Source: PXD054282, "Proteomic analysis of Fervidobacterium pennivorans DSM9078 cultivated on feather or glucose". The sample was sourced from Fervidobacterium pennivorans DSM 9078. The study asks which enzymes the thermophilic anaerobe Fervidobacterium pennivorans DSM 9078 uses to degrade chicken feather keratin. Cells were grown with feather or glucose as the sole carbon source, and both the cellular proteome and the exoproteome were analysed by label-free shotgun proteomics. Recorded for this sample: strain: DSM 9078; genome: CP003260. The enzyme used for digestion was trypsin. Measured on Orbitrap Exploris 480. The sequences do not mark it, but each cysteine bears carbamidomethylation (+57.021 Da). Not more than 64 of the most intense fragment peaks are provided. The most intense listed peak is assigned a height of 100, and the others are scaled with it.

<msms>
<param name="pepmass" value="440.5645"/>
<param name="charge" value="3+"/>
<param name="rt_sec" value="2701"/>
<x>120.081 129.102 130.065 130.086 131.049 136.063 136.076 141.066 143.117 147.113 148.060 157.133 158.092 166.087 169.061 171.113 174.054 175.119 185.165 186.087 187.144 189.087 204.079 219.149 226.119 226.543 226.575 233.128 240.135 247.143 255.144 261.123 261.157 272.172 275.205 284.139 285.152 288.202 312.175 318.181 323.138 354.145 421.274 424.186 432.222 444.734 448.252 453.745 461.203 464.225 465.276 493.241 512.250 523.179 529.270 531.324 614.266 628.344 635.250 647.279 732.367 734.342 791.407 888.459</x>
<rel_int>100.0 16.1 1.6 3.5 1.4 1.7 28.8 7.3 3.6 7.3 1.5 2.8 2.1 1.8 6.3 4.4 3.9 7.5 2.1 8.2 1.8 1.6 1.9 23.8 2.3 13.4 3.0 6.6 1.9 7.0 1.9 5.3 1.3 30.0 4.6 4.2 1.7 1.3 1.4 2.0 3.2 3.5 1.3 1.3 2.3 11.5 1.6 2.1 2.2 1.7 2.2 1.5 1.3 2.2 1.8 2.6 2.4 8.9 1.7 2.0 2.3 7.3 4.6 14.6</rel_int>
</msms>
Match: FVANPYYW[+3.9949]KK
Est. probability: 90%
Modifications: oxidation to kynurenine on W8 | Cleavages seen: 8 of 9 | Protein match: ABC-type dipeptide transport system, periplasmic component (Ferpe_1837, H9UEE5) | Position in protein: 228-237 | Protein's organism: Fervidobacterium pennivorans
Ions assigned:
F immonium 120.08
y1-H2O 129.10
y1-NH3 130.09
Y immonium 136.08
internal-VA-CO 143.12
y1 147.11
internal-AN-CO 158.09
internal-VA 171.11
internal-AN 186.09
a2 219.15
internal-PY-CO 233.13
b2 247.14
internal-PY 261.12
y2 275.21
b3 318.18
internal-YW[+3.9949] 354.15
internal-PYY 424.19
b4 432.22
y6^2+ 444.73
y3-NH3 448.25
y3 465.28
y7-NH3^2+ 493.24
b5-NH3 512.25
b5 529.27
y4 628.34
y5 791.41
y6 888.46